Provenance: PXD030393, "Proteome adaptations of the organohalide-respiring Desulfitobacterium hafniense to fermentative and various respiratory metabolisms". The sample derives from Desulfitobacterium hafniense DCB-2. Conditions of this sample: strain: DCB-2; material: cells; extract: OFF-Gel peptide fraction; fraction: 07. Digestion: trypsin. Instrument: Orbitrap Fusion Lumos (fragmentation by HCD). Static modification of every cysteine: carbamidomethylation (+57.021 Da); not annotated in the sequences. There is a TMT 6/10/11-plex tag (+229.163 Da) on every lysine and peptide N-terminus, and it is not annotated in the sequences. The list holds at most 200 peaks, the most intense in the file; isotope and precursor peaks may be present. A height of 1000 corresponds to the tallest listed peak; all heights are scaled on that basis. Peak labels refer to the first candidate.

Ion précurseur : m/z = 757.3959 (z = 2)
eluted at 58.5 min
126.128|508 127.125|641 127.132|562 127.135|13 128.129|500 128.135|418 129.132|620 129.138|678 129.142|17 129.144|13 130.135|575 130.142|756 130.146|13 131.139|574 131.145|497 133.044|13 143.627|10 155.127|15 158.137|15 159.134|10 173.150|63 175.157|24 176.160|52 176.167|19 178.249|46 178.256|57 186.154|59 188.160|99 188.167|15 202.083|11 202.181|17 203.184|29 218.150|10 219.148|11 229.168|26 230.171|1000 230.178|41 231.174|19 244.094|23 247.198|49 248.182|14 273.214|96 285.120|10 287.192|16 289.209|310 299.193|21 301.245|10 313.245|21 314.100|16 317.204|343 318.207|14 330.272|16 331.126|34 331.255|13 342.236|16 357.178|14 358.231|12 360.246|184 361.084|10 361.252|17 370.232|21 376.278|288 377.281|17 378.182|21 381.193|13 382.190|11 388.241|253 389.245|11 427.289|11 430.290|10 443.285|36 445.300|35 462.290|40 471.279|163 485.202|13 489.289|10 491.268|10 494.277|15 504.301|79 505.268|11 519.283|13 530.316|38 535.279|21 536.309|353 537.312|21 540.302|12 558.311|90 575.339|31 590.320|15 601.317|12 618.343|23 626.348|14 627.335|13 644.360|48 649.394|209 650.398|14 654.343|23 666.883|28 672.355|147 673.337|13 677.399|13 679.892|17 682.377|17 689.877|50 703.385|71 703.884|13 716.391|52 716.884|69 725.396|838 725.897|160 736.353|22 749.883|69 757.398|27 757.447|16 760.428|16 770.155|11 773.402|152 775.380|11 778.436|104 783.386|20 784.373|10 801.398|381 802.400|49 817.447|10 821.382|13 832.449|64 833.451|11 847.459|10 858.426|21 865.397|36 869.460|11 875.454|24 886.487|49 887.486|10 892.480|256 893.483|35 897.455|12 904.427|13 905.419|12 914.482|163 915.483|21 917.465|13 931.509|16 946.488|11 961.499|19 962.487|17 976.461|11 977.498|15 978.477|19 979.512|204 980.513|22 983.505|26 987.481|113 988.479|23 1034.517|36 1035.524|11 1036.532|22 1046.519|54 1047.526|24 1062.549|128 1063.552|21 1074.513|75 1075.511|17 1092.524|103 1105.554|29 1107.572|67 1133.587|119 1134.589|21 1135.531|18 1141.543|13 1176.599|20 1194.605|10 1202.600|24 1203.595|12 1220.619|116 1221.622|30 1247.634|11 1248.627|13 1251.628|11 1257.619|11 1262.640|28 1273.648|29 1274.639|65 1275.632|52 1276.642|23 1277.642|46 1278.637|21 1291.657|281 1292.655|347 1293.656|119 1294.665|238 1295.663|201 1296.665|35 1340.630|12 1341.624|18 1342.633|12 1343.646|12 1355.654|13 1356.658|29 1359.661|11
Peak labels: tag reporter = 126.128, tag reporter = 127.125, tag reporter = 127.132, tag reporter = 127.135, tag reporter = 128.129, tag reporter = 128.135, tag reporter = 129.132, tag reporter = 129.138, tag reporter = 129.142, tag reporter = 129.144, tag reporter = 130.135, tag reporter = 130.142, tag reporter = 130.146, tag reporter = 131.139, tag reporter = 131.145, imm(C(cam)) = 133.044, cleaved tag = 230.171, cleaved tag isotope = 231.174, a1 = 289.209, b1 = 317.204, b1 isotope = 318.207, internal SNE = 331.126, internal NEL = 357.178, a2 = 360.246, a2 isotope = 361.252, b2-H2O = 370.232, y1 = 376.278, y1 isotope = 377.281, b2 = 388.241, b2 isotope = 389.245, b3-CH4SO = 471.279, y2-NH3 = 519.283, b3 = 535.279, y2 = 536.309, y2 isotope = 537.312, b4-CH4SO = 558.311, y3 = 649.394, y3 isotope = 650.398, b5-CH4SO = 672.355, parent-CH4SO++ = 725.396, parent-CH4SO++ isotope = 725.897, b5 = 736.353, parent++ = 757.398, y4-H2O = 760.428, y4 = 778.436, b6-CH4SO = 801.398, b6-CH4SO isotope = 802.400, b6 = 865.397, y5-NH3 = 875.454, y5 = 892.480, y5 isotope = 893.483, b7-CH4SO = 914.482, b7-CH4SO isotope = 915.483, y6-H2O = 961.499, y6-NH3 = 962.487, b7 = 978.477, y6 = 979.512, y6 isotope = 980.513, y7-CH4SO = 1062.549, y7-CH4SO isotope = 1063.552, b8-CH4SO = 1074.513, b8-CH4SO isotope = 1075.511, y8-CH4SO = 1133.587, y8-CH4SO isotope = 1134.589
Leading candidate: SAM(+15.99)SNELCK
Reliability: very high
Mods: oxidation on M3
Chemical formula: C56[13C]8H110N14[15N]2O21S2
Share of listed intensity explained: 72%
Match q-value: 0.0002